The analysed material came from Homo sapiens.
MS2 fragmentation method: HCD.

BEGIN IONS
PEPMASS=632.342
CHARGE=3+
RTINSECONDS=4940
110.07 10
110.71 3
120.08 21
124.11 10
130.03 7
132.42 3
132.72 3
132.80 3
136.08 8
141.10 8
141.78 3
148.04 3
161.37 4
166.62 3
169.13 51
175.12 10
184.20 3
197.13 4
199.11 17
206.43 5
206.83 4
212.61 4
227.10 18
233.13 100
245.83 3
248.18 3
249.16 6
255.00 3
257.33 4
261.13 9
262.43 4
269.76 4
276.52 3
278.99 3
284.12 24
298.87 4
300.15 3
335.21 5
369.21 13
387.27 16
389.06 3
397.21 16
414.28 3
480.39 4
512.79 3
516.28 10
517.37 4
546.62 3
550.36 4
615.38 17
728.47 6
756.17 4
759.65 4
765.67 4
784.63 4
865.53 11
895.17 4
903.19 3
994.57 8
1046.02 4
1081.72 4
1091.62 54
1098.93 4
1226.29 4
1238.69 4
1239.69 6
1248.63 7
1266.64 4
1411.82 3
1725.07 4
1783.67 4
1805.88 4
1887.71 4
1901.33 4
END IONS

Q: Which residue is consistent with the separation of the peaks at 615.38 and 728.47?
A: That is a gap of 113.09, so it matches leucine or isoleucine (L/I) (residue mass 113.08).

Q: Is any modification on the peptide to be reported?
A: Yes, the peptide is modified: oxidation on M1.

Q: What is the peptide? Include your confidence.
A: M(+15.99)LPEGLFPEHLIDVLR
Reliability: 0.99

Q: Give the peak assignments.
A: 110.07 -> imm H; 120.08 -> imm F; 175.12 -> y1; 197.13 -> b2-CH4SO; 199.11 -> int. PE-CO; 227.10 -> int. PE; 233.13 -> a2; 261.13 -> b2; 284.12 -> int. PEG; 300.15 -> int. EGL; 387.27 -> y3; 397.21 -> int. LPEG; 615.38 -> y5; 728.47 -> y6; 865.53 -> y7; 994.57 -> y8; 1091.62 -> y9; 1238.69 -> y10; 1239.69 -> y10 13C